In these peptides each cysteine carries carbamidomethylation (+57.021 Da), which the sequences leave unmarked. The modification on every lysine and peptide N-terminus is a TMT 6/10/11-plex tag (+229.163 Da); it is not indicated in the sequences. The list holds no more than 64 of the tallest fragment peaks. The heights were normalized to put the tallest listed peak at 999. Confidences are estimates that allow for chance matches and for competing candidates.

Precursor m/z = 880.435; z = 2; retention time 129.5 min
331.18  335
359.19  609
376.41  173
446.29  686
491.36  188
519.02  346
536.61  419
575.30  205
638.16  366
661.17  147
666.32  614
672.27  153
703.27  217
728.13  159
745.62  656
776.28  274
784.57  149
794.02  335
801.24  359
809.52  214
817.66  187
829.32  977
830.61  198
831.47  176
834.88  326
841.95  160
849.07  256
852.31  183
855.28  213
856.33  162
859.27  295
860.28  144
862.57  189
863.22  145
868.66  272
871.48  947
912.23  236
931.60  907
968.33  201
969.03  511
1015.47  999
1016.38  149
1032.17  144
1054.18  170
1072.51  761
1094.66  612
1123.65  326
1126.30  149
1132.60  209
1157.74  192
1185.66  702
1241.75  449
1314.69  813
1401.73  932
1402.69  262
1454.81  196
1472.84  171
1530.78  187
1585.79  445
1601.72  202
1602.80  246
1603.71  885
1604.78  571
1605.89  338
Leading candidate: ECFYWGLESALR (99%)
Calculated mass: 1758.8602 Da | Share of listed intensity explained: 55% | Cleavages seen: 10 of 11 | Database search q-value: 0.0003 | Protein match: Importin subunit alpha-1a (PAPYR_1830, A0ABQ8UVE2) | Precursor neutral mass: 1758.855 Da | Residues the ladder does not order: S9-A10
Peak labels:
a1: 331.18
y3 or b1: 359.19
y4: 446.29
a2: 491.36
y5: 575.30
a3: 638.16
b3: 666.32
y7: 745.62
b4: 829.32
parent-H2O++: 871.48
y8: 931.60
b5: 1015.47
b5 isotope: 1016.38
b6: 1072.51
y9: 1094.66
b7: 1185.66
y10: 1241.75
b8: 1314.69
y11: 1401.73
y11 isotope: 1402.69
b10-H2O: 1454.81
b10: 1472.84
b11: 1585.79

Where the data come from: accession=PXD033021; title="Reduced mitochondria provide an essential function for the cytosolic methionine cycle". The origin of the sample is Paratrimastix pyriformis. Experimental condition: material: cells; tmt channels: differential centrifugation subcellular fractions (LOPIT). Proteins were proteolysed with trypsin. Fragment spectra were generated by CID and measured on Orbitrap Fusion. Fragment masses are of low resolution, good to about 0.5 m/z.